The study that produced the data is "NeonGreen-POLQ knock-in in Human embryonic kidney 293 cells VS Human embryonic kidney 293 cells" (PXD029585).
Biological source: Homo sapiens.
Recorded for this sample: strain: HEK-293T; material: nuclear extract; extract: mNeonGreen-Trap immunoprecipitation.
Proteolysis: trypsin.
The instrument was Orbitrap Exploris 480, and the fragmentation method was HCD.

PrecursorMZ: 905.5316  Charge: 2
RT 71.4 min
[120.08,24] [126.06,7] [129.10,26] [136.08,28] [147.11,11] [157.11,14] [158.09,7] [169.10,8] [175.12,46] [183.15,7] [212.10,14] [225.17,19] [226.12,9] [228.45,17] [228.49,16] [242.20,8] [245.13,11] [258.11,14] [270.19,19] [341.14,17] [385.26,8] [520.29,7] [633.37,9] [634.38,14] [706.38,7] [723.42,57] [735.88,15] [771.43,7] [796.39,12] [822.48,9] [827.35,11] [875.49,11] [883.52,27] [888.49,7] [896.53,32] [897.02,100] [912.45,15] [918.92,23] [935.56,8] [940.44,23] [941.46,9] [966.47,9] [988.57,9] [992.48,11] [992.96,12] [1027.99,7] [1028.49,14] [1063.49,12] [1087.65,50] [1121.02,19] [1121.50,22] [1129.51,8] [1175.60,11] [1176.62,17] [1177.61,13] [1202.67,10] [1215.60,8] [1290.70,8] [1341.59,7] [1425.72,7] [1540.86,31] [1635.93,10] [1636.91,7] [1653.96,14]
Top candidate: RLPGAIDVIGQTITISR
P(correct): 90%
PTMs: none
Theoretical neutral mass: 1809.0472 Da
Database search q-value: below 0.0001
Source protein: Pre-mRNA 3'-end-processing factor FIP1 (FIP1L1, Q6UN15)
Protein positions: 309-325
Species: Homo sapiens
Order not fixed by the main ion series: P3-I6, G10-S16
Fragment matches: 175.12 is y1; 875.49 is y8; 988.57 is y9; 1087.65 is y10; 1202.67 is y11; 1540.86 is y15; 1653.96 is y16; 270.19 is b2; 723.42 is b7; 822.48 is b8; 935.56 is b9; 1635.93 is b16; 158.09 is y1-NH3; 245.13 is y2-NH3; 1636.91 is y16-NH3; 706.38 is b7-NH3; 242.20 is a2; 896.53 is parent-H2O²⁺; 897.02 is parent-NH3²⁺; 226.12 is internal-PGA